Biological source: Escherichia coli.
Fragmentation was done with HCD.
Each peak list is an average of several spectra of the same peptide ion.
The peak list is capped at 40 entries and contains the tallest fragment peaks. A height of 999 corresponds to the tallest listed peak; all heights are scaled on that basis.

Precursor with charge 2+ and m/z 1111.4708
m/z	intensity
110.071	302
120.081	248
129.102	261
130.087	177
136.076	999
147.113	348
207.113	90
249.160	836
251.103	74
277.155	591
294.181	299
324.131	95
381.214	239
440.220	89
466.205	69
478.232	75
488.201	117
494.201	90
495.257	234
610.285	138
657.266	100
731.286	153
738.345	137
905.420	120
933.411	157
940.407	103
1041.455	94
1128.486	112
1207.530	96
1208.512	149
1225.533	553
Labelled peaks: 110.071 -> immonium H, 120.081 -> immonium F, 129.102 -> y1-H2O, 130.087 -> y1-NH3, 136.076 -> immonium Y, 147.113 -> y1, 249.160 -> a2, 251.103 -> internal-YS, 277.155 -> b2, 294.181 -> y2, 324.131 -> internal-GEH, 381.214 -> y3, 440.220 -> b3, 478.232 -> y4-NH3, 488.201 -> internal-PSTSD, 495.257 -> y4, 610.285 -> y5, 738.345 -> y6, 933.411 -> b8-CH4SO, 940.407 -> y8, 1041.455 -> y9, 1128.486 -> y10, 1207.530 -> y11-H2O, 1208.512 -> y11-NH3, 1225.533 -> y11
Match: YLYSM(ox)GEHPSTSDQDNSFK
Reliability: almost certain
Elemental formula: C95H136N24O36S
Matched intensity: 91%
Protein: Outer membrane protein assembly factor BamA (bamA, P0A940)
Residues: 548-566
Species: Escherichia coli
Order taken from the database: Y1-L2, S4-H8, S12-D13